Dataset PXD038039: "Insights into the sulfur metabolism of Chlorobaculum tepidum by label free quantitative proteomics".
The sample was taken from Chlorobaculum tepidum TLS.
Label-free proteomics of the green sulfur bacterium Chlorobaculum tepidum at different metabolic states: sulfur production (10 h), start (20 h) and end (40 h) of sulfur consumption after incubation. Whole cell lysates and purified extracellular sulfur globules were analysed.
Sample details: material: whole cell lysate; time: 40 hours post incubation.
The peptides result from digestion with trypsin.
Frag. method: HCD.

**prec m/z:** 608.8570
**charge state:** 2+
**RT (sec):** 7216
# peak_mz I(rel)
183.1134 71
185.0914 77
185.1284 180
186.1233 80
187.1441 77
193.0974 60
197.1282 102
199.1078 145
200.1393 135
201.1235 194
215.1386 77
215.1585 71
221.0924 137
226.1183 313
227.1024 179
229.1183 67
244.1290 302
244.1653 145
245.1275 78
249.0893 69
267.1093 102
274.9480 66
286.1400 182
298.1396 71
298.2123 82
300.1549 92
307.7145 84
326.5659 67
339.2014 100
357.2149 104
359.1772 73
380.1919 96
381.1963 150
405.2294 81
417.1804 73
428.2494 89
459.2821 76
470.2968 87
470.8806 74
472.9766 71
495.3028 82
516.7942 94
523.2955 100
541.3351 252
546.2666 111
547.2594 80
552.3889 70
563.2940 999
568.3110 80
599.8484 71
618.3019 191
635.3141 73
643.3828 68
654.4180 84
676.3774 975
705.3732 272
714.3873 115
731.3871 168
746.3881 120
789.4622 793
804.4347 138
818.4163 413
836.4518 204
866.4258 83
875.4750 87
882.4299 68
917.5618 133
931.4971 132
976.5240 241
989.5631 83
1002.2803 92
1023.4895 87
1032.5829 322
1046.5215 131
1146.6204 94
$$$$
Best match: ALDKLLPYQR, probability 0.99
Elemental formula: C56H93N15O15
Calculated monoisotopic mass: 1215.6976 Da
Precursor mass error: +1.6 ppm
Bonds covered: 5 of 9
Measured neutral mass: 1215.699 Da
Peptide ends: one end was not made by the enzyme
Ions assigned: y4 = 563.2940, y5 = 676.3774, y6 = 789.4622, y8 = 1032.5829, b5 = 541.3351, b2 = 185.1284, y7 = 917.5618, y4-NH3 = 546.2666, int(LDK) = 357.2149, y8 2+ = 516.7942, b3 = 300.1549, b4 = 428.2494, int(LDKL) = 470.2968, b6 = 654.4180, y7 2+ = 459.2821, parent-H2O 2+ = 599.8484